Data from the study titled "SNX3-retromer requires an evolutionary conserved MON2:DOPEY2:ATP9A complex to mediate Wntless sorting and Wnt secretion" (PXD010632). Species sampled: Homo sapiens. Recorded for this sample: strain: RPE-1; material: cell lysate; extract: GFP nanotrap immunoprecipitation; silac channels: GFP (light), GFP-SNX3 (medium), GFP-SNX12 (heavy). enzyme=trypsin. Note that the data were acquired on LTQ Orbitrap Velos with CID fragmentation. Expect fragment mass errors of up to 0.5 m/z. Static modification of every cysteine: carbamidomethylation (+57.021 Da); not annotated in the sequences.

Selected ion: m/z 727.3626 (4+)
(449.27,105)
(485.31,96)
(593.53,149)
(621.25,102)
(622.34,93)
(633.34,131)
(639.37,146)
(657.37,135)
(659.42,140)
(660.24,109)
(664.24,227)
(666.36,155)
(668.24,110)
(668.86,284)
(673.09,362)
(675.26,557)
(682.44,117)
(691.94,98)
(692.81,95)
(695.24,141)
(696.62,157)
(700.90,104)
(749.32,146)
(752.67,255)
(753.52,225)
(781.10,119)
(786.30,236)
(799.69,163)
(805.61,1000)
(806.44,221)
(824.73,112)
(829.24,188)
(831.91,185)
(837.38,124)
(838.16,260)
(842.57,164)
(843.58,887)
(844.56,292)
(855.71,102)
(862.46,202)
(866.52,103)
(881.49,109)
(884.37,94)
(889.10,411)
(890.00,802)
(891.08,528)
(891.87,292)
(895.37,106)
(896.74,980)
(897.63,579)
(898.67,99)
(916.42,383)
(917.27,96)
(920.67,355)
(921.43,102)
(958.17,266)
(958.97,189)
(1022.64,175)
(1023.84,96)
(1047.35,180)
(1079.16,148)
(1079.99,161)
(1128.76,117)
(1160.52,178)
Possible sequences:
1. FACNGTVIEHPEYGEVIQLQGDQR(+10.01)K(+8.01): 99%
Modifications: a heavy SILAC label on R24 and a heavy SILAC label on K25
Elemental formula: C113[13C]12H194N30[15N]6O41S
Theoretical neutral mass: 2905.4148 Da
Precursor error: +2.2 ppm
Intensity explained: 30%
Cleavages seen: 12 of 24
Residues whose order the peaks leave open: G5-T6, H10-Q18, G21-D22, Q23-K25
Peak identities:
449.27  y3
621.25  y5
749.32  y6
805.61  y21 3+
843.58  y22 3+
862.46  y7
896.74  y23 3+
920.67  y24 3+
958.17  y16 2+
1022.64  y17 2+
1079.16  y18 2+
1128.76  y19 2+